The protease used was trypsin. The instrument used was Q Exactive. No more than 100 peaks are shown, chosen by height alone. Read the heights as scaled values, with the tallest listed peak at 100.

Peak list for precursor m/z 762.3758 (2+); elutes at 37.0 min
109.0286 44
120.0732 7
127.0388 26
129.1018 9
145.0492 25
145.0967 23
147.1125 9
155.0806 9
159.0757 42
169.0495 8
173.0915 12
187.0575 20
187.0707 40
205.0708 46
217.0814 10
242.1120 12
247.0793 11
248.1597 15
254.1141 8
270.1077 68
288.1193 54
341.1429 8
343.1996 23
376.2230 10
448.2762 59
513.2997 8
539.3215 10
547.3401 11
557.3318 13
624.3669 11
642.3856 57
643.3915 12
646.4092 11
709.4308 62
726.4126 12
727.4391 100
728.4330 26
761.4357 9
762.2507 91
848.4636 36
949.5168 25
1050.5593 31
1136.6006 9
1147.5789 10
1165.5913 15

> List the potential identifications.
  DATADTTSDVVSLTK (99%)

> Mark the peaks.
y1-H2O 129.10
AT-CO internal 145.10
y1 147.11
AT-H2O internal 155.08
a2 159.08
AT internal 173.09
b2 187.07
DT internal 217.08
y2 248.16
b3-H2O 270.11
b3 288.12
b4-H2O 341.14
y4 448.28
y5 547.34
y6 646.41
y8 848.46
y9 949.52
y10 1050.56
y11-H2O 1147.58
y11 1165.59